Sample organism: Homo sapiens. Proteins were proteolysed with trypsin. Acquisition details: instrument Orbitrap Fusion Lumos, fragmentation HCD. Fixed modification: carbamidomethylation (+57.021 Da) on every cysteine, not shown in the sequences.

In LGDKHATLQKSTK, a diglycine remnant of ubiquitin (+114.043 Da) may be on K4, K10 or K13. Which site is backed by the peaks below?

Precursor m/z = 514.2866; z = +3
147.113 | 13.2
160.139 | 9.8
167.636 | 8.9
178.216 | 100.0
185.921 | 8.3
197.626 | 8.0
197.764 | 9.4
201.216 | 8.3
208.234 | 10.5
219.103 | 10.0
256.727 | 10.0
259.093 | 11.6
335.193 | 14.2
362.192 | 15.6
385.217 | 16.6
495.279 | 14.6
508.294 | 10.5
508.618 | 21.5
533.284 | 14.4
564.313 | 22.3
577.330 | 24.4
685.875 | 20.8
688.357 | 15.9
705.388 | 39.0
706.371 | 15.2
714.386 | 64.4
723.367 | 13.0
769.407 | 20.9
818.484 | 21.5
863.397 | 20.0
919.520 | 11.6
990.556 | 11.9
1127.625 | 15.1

The modified residue is K10: LGDKHATLQK[GG]STK. K10 fits y1 at 147.113 and y3 at 335.193; the alternative, K13, fails to. y9^2 at 564.313, y4 at 577.330 and y6 at 818.484 can be explained by K10 but not by K4.

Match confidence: 0.99
Marked peaks:
  147.113 y1
  335.193 y3
  362.192 b7^2
  508.618 parent-NH3^3
  533.284 b5-H2O
  564.313 y9^2
  577.330 y4
  685.875 y11^2
  688.357 y5-NH3
  705.388 y5
  714.386 y12^2
  818.484 y6
  919.520 y7
  990.556 y8
  1127.625 y9